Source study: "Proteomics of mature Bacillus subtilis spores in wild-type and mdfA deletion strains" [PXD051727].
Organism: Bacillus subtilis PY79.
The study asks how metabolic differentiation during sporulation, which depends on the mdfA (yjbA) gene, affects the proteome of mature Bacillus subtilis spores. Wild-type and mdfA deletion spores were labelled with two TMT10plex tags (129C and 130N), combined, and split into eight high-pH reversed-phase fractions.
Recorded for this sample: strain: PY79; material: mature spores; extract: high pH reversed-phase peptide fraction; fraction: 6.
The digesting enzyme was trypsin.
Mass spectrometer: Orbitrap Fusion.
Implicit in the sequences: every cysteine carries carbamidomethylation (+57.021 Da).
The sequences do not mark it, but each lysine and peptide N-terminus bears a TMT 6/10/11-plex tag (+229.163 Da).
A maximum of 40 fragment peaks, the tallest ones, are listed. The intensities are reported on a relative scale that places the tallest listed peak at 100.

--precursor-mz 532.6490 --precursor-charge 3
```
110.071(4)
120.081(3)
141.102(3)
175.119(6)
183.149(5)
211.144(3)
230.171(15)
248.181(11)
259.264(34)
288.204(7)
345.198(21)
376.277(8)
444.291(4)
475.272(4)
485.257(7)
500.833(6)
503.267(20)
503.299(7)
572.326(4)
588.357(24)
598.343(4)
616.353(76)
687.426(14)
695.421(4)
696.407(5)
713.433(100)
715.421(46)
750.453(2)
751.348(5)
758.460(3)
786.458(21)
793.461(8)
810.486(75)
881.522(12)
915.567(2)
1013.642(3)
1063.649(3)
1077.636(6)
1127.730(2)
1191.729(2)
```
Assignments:
y1+: 175.119
y2+: 288.204
y4+: 503.299
y6+: 713.433
y7+: 810.486
y8+: 881.522
b1+: 345.198
b3+: 503.267
b4+: 616.353
b5+: 715.421
b6+: 786.458
y6-H2O+: 695.421
y6-NH3+: 696.407
y7-NH3+: 793.461
b3-H2O+: 485.257
b4-H2O+: 598.343
a3+: 475.272
a4+: 588.357
a5+: 687.426
a6+: 758.460
int. PL-CO: 183.149
int. PL: 211.144
tag ion: 230.171
Best hit: N(deam)GTLVAPPLTNLR
Chance of being right: 99%
Alternative assignments: n/a
Chemical formula: C68[13C]4H123N18[15N]O21
Calculated mass: 1594.9245 Da
Mass error: +0.4 ppm
Explained intensity: 83%
Bond coverage: 9 of 12
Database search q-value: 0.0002
Order not shown by the fragments: G2-T3, P8-L9, T10-N11